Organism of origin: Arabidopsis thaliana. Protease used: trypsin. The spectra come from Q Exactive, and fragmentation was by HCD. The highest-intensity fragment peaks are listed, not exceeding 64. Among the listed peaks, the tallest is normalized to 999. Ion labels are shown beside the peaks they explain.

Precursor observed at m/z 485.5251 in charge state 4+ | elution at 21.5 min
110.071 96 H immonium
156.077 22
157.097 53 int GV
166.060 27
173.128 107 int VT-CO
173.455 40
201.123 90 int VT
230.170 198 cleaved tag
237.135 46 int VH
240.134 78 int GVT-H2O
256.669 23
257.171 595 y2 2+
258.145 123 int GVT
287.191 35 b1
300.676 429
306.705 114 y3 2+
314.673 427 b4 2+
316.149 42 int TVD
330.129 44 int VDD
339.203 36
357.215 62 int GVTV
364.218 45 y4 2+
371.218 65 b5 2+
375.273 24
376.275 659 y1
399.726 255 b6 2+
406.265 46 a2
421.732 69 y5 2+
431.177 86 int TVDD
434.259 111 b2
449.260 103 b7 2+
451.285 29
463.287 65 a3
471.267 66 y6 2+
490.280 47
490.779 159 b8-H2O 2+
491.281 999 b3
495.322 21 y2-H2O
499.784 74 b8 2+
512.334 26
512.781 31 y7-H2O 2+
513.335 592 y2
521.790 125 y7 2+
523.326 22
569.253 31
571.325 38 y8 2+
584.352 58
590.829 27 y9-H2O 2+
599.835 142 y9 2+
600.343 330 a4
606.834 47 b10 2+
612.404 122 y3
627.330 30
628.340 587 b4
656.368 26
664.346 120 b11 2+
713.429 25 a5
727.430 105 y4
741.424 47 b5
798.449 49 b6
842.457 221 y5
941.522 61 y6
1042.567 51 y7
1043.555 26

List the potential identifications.
[TMT6plex]-GFGHIGVTVDDVHK[TMT6plex]
Certainty: near certain

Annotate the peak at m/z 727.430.
m/z: 727.430 | Ion: y4 | Description: the last 4 residues (DVHK), charge 1+

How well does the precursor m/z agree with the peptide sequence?
Expected m/z 485.5255; deviation -0.8 ppm.

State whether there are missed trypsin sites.
No missed sites.

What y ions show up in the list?
y1, y2, y3, y4, y5, y6, y7, y8 and y9.